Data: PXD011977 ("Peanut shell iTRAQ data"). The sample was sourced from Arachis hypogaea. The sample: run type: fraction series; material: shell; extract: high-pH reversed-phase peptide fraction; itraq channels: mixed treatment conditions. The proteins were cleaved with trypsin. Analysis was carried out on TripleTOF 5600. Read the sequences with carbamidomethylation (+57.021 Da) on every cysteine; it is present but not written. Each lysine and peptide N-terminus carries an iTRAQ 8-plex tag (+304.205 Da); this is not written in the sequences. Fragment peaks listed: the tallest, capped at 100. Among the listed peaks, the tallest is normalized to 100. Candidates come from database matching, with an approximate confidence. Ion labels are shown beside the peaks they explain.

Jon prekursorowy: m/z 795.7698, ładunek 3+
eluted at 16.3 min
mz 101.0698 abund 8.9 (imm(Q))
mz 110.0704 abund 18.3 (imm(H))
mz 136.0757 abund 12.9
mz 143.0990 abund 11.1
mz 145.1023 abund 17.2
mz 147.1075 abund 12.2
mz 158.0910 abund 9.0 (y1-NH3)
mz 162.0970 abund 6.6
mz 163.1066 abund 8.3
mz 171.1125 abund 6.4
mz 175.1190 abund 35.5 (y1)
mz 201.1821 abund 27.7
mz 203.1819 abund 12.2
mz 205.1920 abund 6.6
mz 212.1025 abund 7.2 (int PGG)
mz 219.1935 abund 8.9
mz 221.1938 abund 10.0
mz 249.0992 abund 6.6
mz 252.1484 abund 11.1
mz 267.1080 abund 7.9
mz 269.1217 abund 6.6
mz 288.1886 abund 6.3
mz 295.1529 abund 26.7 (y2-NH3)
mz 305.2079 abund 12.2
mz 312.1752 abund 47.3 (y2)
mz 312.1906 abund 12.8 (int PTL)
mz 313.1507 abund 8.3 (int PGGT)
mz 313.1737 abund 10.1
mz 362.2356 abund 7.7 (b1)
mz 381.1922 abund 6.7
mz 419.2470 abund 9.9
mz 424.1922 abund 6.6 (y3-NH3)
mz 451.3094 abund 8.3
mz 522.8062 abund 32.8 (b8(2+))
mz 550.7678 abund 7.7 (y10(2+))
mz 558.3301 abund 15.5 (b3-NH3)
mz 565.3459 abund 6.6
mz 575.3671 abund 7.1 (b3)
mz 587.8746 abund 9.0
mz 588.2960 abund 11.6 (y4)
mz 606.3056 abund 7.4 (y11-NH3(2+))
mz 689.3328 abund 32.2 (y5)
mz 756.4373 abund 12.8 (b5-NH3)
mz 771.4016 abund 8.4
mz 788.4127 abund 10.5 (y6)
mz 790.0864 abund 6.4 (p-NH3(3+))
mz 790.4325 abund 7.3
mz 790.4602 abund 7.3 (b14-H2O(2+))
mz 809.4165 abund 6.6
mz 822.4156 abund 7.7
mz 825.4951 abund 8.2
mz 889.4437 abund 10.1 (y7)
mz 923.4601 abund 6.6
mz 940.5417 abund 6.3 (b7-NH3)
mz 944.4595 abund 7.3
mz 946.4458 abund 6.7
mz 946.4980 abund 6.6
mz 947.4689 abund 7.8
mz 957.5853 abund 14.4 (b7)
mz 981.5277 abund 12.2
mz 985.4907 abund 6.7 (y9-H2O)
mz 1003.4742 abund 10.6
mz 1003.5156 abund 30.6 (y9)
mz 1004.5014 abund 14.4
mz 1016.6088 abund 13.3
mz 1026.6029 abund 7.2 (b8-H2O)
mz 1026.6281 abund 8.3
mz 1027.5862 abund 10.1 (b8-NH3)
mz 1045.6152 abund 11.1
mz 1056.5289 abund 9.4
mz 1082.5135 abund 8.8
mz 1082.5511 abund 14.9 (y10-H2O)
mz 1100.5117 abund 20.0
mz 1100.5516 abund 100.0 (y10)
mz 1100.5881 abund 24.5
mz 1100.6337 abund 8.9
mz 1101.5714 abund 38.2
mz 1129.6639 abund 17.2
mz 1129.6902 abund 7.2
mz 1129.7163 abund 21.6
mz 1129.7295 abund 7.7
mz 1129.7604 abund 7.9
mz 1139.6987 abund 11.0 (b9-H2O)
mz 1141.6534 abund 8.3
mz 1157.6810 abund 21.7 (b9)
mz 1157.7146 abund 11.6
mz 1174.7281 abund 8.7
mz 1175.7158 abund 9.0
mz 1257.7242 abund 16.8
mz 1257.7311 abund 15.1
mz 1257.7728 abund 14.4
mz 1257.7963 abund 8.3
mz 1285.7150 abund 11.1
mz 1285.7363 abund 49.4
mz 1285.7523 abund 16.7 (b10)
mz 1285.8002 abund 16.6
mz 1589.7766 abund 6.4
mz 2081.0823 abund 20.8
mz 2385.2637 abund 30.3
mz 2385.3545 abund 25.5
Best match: GGRPTLASLQPGGTVTFEHR, 99%
Molecular formula: C97[13C]7H169N32[15N]O31 | Theoretical neutral mass: 2384.2867 Da | Share of listed intensity explained: 42% | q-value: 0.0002 | Order not fixed by the main ion series: G2-R3, P4-A7, F17-E18